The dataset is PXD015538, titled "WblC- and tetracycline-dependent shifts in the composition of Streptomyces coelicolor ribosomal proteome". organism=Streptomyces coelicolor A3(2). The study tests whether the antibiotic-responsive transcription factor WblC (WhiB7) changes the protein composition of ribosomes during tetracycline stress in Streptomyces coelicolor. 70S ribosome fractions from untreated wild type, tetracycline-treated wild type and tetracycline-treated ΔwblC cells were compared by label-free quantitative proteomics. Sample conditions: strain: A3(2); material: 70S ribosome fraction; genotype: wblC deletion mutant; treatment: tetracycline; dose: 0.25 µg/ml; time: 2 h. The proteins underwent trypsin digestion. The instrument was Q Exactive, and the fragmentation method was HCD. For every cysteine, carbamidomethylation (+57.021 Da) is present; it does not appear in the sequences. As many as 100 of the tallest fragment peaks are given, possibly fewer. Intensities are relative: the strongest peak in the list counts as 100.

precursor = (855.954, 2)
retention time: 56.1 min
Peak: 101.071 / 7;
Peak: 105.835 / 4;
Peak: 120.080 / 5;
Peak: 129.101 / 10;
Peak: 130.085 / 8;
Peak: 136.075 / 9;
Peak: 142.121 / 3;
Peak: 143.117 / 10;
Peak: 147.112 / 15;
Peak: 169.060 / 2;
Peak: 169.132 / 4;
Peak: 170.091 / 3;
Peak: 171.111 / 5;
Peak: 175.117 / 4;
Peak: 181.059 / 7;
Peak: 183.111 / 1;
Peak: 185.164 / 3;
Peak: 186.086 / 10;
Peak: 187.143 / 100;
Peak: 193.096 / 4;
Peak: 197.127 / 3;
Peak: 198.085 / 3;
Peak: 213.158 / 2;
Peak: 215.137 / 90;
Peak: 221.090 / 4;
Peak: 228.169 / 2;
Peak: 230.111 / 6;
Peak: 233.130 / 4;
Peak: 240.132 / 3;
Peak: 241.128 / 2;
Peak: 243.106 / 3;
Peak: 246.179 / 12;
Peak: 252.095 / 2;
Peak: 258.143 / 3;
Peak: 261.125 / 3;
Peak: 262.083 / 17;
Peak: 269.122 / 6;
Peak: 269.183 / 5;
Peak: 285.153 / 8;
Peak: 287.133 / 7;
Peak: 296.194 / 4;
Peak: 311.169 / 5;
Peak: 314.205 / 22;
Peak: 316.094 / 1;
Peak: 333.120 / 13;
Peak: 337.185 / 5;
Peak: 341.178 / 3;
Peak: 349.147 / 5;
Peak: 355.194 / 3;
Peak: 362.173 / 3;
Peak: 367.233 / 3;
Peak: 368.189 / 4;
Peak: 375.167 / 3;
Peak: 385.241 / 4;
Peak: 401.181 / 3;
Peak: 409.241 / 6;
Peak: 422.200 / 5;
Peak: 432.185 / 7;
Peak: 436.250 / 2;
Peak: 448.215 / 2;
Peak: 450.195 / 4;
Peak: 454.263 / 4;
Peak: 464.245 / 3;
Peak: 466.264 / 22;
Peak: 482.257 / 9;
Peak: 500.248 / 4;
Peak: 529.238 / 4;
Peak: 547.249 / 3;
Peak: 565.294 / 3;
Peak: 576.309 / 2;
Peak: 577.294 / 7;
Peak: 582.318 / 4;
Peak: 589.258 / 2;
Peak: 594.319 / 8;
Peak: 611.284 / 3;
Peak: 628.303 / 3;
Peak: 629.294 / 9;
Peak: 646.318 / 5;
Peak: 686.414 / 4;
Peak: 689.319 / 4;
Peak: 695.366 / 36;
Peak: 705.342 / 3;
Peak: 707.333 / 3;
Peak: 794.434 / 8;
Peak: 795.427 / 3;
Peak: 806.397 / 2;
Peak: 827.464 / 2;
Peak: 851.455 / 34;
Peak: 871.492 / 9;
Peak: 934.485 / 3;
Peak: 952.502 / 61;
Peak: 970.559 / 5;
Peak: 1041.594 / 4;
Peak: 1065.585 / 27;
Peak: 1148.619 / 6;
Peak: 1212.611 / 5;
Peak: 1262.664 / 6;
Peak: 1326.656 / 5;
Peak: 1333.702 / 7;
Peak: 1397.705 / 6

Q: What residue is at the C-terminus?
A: Lysine, i.e. K.

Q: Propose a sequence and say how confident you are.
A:
1) TLVANM(+15.99)ITGVTQGYVK - 0.99

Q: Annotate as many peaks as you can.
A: y1 = 147.11, y2 = 246.18, y3 = 409.24, y4 = 466.26, y5 = 594.32, y6 = 695.37, y7 = 794.43, y8 = 851.46, y9 = 952.50, y10 = 1065.59, y11 = 1212.61, y12 = 1326.66, y13 = 1397.71, b2 = 215.14, b3 = 314.21, b4 = 385.24, b6 = 646.32, y1-H2O = 129.10, y1-NH3 = 130.09, y2-H2O = 228.17, y5-NH3 = 577.29, y9-H2O = 934.49, y11-CH4SO = 1148.62, y12-CH4SO = 1262.66, y13-CH4SO = 1333.70, b2-H2O = 197.13, b3-H2O = 296.19, b4-H2O = 367.23, b5-NH3 = 482.26, b6-CH4SO = 582.32, b6-H2O = 628.30, b6-NH3 = 629.29, a2 = 187.14, VA-CO internal = 143.12, VA internal = 171.11, LV-CO internal = 185.16, AN internal = 186.09, GY-CO internal = 193.10, LV internal = 213.16, GY internal = 221.09, TQ internal = 230.11, M(+15.99)I-CO internal = 233.13, TGV-H2O internal = 240.13, TGV internal = 258.14, M(+15.99)I internal = 261.13, NM(+15.99) internal = 262.08, TQG-H2O internal = 269.12, VAN internal = 285.15, TQG internal = 287.13, ANM(+15.99) internal = 333.12, QGY internal = 349.15, M(+15.99)IT internal = 362.17, NM(+15.99)I internal = 375.17, VANM(+15.99) internal = 432.19, QGYV internal = 448.22, TQGY internal = 450.20, immonium Q = 101.07, immonium Y = 136.08